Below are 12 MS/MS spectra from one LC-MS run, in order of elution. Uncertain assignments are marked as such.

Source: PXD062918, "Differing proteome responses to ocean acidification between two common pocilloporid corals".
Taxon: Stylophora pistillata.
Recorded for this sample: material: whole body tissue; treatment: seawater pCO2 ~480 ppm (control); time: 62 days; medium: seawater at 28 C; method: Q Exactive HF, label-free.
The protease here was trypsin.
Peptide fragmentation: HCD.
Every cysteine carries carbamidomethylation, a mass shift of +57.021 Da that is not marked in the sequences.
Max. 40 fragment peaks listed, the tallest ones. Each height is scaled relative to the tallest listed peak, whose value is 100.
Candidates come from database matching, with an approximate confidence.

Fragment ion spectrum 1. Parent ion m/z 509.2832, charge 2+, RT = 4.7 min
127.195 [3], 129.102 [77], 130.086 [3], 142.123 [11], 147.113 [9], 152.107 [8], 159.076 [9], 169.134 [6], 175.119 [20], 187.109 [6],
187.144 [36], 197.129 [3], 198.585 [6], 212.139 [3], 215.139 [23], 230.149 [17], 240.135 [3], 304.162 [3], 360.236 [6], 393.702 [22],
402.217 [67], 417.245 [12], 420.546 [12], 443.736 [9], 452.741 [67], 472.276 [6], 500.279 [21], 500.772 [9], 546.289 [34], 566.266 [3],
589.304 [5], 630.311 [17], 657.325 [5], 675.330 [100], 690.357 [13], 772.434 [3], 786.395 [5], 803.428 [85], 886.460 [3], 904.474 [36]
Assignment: unidentified
Measured neutral mass: 1016.552 Da

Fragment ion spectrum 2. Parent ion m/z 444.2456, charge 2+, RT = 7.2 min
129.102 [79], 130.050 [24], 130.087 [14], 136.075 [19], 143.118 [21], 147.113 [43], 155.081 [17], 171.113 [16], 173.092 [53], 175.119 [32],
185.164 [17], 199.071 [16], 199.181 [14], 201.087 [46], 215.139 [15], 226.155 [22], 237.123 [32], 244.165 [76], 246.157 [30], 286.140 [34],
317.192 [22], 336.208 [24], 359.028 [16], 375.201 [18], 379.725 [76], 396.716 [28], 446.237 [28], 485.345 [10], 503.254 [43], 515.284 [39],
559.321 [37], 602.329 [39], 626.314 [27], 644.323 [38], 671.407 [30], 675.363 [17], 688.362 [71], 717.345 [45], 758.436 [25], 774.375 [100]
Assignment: [Acetyl]-SSGEKLPK (80%); or other (20%)
Measured neutral mass: 886.477 Da
Peak annotations: y1-H2O 129.102, b1 130.050, y1-NH3 130.087, y1 147.113, b2-H2O 199.071, y2-H2O 226.155, y2 244.165, y6^2 336.208, y7^2 379.725, y4 485.345, b6-H2O 626.314, b6 644.323, y6 671.407, y7 758.436

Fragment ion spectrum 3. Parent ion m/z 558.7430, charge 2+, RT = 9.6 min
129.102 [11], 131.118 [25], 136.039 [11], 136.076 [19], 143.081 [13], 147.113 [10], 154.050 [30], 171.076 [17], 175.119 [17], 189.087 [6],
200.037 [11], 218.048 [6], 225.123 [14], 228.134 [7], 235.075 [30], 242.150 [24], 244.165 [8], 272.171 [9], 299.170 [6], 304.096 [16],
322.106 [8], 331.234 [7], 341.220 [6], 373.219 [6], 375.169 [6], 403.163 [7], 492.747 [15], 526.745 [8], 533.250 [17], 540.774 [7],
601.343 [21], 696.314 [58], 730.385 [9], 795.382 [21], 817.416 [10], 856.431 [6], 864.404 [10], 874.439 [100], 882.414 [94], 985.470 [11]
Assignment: SM[Oxidation]SVYCTPR (99%)
Theoretical neutral mass: 1115.4740 Da
Mass error: -2.3 ppm
Intensity explained: 47%
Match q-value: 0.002
Protein: Calcium-transporting ATPase (Ca-P60A, A0A2B4S9X5)
Organism: Stylophora pistillata
Measured neutral mass: 1115.471 Da
Peak annotations: imm. Y 136.076, b2-CH4SO 171.076, y1 175.119, b2 235.075, y2 272.171, b3-H2O 304.096, b3 322.106, y3 373.219, b4-H2O 403.163, prec-CH4SO^2 526.745, y4 533.250, y5 696.314, y6 795.382, y7-H2O 864.404, y7 882.414

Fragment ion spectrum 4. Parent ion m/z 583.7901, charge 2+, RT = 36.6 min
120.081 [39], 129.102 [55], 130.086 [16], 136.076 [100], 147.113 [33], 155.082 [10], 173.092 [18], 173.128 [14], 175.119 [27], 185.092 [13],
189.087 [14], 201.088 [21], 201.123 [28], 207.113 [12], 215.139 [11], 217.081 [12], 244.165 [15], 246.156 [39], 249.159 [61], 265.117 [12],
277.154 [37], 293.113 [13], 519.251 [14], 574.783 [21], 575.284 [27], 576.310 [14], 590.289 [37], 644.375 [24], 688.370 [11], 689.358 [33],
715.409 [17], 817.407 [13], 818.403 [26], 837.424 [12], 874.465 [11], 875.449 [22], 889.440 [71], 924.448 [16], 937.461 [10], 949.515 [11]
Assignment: none found
Measured neutral mass: 1165.566 Da

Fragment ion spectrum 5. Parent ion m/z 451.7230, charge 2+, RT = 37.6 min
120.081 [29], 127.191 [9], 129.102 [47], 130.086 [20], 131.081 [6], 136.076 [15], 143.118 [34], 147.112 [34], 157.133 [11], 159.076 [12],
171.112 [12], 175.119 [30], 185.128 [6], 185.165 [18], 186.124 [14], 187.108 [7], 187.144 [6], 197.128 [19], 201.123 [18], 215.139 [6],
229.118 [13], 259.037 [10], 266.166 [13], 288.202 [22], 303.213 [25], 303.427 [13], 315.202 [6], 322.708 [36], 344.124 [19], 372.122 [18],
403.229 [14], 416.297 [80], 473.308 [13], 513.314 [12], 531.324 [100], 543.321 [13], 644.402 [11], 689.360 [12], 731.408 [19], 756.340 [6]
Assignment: [Gln->pyro-Glu]-QEMDKLR (45%); or other (55%)
Measured neutral mass: 901.431 Da
Peak annotations: y1 175.119, y4^2 266.166, y2 288.202, a3 344.124, b3 372.122, y3 416.297, y4-H2O 513.314, y4 531.324

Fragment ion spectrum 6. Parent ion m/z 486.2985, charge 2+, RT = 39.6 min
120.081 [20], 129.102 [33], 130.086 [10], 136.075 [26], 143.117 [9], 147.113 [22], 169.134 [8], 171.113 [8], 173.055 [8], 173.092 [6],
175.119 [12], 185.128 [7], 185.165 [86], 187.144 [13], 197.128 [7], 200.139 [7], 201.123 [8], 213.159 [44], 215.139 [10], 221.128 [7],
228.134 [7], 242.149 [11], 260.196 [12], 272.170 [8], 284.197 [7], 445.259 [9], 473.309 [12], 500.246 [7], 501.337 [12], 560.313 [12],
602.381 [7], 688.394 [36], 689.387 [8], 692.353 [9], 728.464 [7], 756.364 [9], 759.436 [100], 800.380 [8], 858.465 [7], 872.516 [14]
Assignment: no reliable match
Measured neutral mass: 970.582 Da

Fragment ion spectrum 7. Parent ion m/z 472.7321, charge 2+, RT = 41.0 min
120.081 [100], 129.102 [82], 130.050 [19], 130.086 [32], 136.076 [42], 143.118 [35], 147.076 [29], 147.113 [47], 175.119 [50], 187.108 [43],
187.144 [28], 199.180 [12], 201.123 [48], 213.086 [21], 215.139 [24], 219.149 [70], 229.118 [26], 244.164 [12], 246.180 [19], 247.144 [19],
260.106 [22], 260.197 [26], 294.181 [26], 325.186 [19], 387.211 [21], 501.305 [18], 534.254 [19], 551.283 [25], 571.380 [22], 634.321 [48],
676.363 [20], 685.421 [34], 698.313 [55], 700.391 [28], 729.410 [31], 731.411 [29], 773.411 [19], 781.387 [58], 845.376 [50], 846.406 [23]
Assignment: VFM[Oxidation]QEFK (90%)
Theoretical neutral mass: 943.4473 Da
Mass error: +2.4 ppm
Intensity explained: 47%
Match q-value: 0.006
Protein: Actin-related protein 2/3 complex subunit 2 (Arpc2, A0A2B4SEX2)
Organism: Stylophora pistillata
Measured neutral mass: 943.450 Da
Peak annotations: imm. F 120.081, y1-H2O 129.102, y1-NH3 130.086, y1 147.113, a2 219.149, b2 247.144, y2 294.181, y4-NH3 534.254, y4 551.283, y5-CH4SO 634.321, y5 698.313, y6-CH4SO 781.387, y6 845.376

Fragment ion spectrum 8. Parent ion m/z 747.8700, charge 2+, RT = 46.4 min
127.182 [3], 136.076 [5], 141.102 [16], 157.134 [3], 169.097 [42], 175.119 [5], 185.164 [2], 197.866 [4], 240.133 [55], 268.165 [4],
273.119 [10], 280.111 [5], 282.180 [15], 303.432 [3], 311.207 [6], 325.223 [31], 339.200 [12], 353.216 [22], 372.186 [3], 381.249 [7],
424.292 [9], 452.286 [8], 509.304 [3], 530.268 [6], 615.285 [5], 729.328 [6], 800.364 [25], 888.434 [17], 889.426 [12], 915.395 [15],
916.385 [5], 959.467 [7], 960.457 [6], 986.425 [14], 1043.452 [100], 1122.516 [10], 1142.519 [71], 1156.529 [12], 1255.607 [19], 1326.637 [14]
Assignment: unidentified
Measured neutral mass: 1493.725 Da

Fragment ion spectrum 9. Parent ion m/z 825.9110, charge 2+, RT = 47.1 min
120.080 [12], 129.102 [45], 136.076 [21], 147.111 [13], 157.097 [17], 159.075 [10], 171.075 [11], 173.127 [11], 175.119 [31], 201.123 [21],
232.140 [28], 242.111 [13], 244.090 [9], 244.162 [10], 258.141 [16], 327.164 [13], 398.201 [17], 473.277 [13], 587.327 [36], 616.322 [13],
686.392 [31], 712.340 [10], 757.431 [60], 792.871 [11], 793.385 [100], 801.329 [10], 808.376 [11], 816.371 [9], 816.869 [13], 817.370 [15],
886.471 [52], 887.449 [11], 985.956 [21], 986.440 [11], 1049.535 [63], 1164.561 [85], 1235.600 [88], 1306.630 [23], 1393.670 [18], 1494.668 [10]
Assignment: no peptide assigned
Measured neutral mass: 1649.807 Da

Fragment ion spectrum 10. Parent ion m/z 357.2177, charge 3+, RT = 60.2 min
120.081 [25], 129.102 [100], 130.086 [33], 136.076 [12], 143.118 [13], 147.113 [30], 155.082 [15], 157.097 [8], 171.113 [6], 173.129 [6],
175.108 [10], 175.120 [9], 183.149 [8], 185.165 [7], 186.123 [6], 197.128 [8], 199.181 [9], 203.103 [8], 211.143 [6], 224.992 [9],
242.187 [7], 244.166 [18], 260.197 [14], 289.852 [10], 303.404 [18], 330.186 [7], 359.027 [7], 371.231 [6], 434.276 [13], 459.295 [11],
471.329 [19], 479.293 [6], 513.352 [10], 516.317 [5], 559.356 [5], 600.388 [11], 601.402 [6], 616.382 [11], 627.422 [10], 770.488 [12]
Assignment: TTPGLSPLRK (85%); or other (15%)
Theoretical neutral mass: 1068.6291 Da
Mass error: +2.0 ppm
Intensity explained: 44%
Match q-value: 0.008
Protein: Rootletin (CROCC, A0A2B4S4W2)
Organism: Stylophora pistillata
Measured neutral mass: 1068.631 Da
Peak annotations: y1-H2O 129.102, y1-NH3 130.086, y1 147.113, a2 175.108, b2 203.103, y8^3 289.852, y8^2 434.276, y4 513.352, y5 600.388, y7 770.488

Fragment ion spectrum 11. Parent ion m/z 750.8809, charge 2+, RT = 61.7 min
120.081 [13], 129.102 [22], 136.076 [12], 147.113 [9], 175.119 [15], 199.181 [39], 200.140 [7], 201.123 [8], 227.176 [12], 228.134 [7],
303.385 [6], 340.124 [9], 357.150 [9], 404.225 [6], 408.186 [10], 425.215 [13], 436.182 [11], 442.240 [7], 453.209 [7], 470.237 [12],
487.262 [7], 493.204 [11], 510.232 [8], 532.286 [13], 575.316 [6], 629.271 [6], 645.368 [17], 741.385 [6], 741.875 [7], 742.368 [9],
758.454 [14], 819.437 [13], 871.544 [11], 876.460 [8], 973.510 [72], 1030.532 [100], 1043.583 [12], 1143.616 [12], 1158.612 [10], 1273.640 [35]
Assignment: no peptide assigned
Measured neutral mass: 1499.747 Da
Part of the spectrum fits: AGNNLGPGPFSAIER/2 at m/z 750.38, with y1 175.119, b4 357.150, b5 470.237, y5 575.316, y7 819.437, y8 876.460, y9 973.510, y10 1030.532, y11 1143.616

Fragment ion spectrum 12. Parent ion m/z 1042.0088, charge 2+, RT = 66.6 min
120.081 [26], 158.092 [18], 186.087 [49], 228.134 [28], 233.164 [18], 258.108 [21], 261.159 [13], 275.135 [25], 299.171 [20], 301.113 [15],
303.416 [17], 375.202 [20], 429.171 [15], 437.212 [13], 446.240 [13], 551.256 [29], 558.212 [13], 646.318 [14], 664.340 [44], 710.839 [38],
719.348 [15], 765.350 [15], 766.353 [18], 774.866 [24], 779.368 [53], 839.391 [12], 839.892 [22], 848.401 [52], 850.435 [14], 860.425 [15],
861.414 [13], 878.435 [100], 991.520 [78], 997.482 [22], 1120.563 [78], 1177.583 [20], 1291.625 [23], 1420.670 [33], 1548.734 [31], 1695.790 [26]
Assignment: unknown
Measured neutral mass: 2082.003 Da